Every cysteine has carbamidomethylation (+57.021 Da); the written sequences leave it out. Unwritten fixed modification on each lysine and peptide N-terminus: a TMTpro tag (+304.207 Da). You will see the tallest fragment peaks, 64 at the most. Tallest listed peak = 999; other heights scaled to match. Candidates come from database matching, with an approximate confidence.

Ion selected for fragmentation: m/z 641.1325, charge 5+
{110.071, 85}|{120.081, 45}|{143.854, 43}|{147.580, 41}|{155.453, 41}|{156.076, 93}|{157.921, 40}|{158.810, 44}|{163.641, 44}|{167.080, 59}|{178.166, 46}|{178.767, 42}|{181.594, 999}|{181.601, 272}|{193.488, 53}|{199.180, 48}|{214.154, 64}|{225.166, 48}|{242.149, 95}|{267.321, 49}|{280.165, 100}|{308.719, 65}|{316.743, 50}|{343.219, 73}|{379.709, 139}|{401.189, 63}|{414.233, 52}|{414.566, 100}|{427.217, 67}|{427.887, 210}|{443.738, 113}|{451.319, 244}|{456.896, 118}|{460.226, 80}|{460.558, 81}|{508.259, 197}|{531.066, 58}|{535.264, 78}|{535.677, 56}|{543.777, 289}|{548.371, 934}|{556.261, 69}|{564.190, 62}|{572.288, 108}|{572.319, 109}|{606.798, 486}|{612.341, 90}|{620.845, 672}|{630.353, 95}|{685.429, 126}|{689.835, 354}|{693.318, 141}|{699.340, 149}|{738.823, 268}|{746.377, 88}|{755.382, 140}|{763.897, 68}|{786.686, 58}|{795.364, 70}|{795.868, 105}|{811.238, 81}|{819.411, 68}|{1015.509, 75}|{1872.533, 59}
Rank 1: TSHQQEAGS(ph)PSLQLLPSIEEHPK
Reliability: 98%
Close rivals: none close
Chemical formula: C124[13C]14H224N33[15N]4O47P; Theoretical neutral mass: 3200.6364 Da; Mass error: -3.2 ppm; Share of listed intensity explained: 56%; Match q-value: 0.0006; Taxon: Mus musculus; Measured neutral mass: 3200.626 Da; Residues whose order the peaks leave open: T1-H3, S9-L15, S17-E20
Annotated peaks: [(548.371, "y2"), (620.845, "y8^2"), (606.798, "b9-H3PO4^2"), (543.777, "b7^2"), (738.823, "b11-H2O^2"), (451.319, "y1"), (508.259, "b6^2"), (693.318, "internal PSIEEH"), (755.382, "b12-H3PO4^2"), (379.709, "b4^2"), (685.429, "y3"), (443.738, "b5^2"), (572.319, "y7^2"), (572.288, "b8^2"), (795.868, "b12-H2O^2 isotope"), (242.149, "internal LQ"), (630.353, "b3"), (612.341, "b3-H2O"), (110.071, "imm H"), (535.264, "b7-NH3^2"), (1015.509, "b6"), (343.219, "y3^2"), (795.364, "b12-H2O^2"), (556.261, "internal PSIEE"), (819.411, "b13-H3PO4^2"), (427.217, "internal PSIE"), (214.154, "internal LQ-CO"), (414.233, "y8^3")]

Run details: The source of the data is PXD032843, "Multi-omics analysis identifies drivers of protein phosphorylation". The material is from Mus musculus. Conditions of this sample: strain: Collaborative Cross strains (mixed in multiplex); material: heart; treatment: fasted 6 hours; extract: Fe-NTA phosphopeptide enrichment; multiplexed samples: male and female mice of 58 Collaborative Cross strains plus pooled reference. enzyme=trypsin. MS2 fragmentation method: HCD.